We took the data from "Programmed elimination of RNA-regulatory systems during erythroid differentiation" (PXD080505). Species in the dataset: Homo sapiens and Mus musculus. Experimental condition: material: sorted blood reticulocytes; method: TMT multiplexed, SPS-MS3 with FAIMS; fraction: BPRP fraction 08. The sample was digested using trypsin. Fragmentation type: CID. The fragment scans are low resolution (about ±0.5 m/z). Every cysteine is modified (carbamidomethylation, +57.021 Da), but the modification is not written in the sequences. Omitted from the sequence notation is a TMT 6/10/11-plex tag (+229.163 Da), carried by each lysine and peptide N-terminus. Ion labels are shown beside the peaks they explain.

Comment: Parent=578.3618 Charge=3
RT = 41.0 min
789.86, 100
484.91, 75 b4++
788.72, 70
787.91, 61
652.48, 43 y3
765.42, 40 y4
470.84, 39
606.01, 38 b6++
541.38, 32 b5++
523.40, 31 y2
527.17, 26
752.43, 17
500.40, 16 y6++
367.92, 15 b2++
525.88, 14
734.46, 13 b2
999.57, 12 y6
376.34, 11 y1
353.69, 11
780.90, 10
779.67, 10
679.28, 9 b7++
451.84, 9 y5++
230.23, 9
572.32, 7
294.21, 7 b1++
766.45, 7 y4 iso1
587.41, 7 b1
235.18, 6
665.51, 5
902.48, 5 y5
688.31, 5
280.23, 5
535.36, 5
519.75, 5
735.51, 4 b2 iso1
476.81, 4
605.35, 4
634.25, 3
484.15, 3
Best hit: KFPHLEFK [0.99]
Mods: only the fixed ones
Chemical formula: C76[13C]12H136N15[15N]3O17
Theoretical neutral mass: 1732.0644 Da
Backbone bonds with an ion: 7 of 7
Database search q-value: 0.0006
Observed mass: 1732.064 Da